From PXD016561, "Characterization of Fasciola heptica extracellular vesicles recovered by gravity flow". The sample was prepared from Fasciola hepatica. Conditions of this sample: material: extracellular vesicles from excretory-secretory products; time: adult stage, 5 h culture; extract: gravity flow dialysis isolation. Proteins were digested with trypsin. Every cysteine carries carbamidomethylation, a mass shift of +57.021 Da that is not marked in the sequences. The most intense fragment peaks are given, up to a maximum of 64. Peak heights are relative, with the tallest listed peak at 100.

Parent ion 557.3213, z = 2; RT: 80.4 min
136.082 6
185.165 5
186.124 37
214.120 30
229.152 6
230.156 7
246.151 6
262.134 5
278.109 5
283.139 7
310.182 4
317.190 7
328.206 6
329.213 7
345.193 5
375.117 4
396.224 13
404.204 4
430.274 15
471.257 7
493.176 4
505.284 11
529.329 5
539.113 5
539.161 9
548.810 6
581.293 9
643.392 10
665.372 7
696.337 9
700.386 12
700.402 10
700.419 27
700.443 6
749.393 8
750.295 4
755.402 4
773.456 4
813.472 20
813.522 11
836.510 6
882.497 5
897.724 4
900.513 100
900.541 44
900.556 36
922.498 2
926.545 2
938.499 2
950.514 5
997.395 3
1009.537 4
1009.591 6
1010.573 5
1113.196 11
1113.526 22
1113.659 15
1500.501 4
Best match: NVSLGNVLAAR (firm)
Mods: none | Calculated monoisotopic mass: 1112.6302 Da | Precursor mass error: -1.9 ppm | Intensity explained: 43% | Bonds covered: 7 of 10 | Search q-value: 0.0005 | Species: Fasciola hepatica | Stretches of unproven order: N1-V2, N6-V7, A10-R11
Peak labels: 186.124 is a2, 214.120 is b2, 246.151 is y2, 283.139 is b3-H2O, 317.190 is y3, 396.224 is b4-H2O, 430.274 is y4, 471.257 is b5, 548.810 is prec-NH3(2+), 643.392 is y6, 700.402 is y7, 813.472 is y8, 882.497 is y9-H2O, 900.513 is y9, 922.498 is b10-NH3